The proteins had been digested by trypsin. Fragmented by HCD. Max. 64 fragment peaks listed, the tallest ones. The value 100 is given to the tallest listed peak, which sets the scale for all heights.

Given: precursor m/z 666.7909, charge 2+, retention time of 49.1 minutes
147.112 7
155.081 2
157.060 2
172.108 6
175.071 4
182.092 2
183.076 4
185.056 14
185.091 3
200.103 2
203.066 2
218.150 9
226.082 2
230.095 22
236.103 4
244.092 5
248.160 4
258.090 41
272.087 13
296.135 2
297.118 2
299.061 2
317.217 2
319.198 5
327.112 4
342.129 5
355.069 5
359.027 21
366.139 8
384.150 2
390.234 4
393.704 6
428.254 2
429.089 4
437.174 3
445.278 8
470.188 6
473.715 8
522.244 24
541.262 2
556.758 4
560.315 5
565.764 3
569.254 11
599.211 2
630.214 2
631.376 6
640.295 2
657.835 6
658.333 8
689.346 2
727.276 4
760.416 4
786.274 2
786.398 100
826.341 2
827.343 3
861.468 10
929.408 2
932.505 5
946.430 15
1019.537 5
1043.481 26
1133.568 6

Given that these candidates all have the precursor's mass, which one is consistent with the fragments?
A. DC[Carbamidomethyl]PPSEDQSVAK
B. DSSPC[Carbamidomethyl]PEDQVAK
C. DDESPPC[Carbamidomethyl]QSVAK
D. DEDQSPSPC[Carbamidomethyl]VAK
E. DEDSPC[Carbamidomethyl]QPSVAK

It is B, DSSPC[Carbamidomethyl]PEDQVAK. How many b and y ions match? 3 for A, 13 for B, 3 for C, 3 for D and 3 for E.

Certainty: near certain, 99%
Fragment annotation: y1 (147.112); a2 (175.071); b2-H2O (185.056); int(SP) (185.091); b2 (203.066); y2 (218.150); int(PC[Carbamidomethyl]-CO) (230.095); int(DQ) (244.092); int(PC[Carbamidomethyl]) (258.090); b3-H2O (272.087); y3 (317.217); int(PED) (342.129); y7^2 (393.704); y4-NH3 (428.254); y4 (445.278); int(PEDQ) (470.188); y8^2 (473.715); y9^2 (522.244); y10-H2O^2 (556.758); y10^2 (565.764); int(PEDQV) (569.254); int(PC[Carbamidomethyl]PED) (599.211); int(PEDQVA) (640.295); y6 (689.346); y7 (786.398); y8-NH3 (929.408); y8 (946.430); y9 (1043.481)
Apparently also in the isolation window: QANSATEAGLAATK (2+, m/z 666.84): b2 (200.103); y2 (248.160); y3 (319.198); y4 (390.234); y7 (631.376); y8 (760.416); y9 (861.468); y10 (932.505); y11 (1019.537)